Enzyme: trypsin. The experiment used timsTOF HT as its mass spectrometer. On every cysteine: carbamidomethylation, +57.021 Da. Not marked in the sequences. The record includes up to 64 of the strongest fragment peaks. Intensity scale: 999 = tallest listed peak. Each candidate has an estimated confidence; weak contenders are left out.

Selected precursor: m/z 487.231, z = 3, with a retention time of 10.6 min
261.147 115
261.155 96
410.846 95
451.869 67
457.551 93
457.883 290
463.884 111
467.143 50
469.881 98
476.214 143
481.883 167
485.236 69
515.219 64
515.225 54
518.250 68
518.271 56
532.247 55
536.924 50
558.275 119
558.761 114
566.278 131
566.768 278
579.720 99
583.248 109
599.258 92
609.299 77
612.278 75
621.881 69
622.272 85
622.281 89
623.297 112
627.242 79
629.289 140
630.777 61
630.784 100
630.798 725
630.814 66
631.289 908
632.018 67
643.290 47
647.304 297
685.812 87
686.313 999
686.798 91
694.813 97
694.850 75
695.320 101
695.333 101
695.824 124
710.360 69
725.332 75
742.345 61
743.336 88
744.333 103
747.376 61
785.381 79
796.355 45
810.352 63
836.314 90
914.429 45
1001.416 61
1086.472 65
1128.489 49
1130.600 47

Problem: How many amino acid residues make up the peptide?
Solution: A total of 12 residues.

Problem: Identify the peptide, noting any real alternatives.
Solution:
  AQENRDVEEQNK (prob. 99%)

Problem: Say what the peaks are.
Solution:
y11-NH3++ 686.313
y10++ 630.798
y5 647.304
y5-H2O 629.289
y9++ 566.278
y11++ 2nd isotope 695.824
y11++ isotope 695.320
y11++ 694.813
y2 261.155
y10-NH3++ 622.281
y11-H2O++ 685.812
y4 518.250
ENRD internal 515.219
b7-NH3 796.355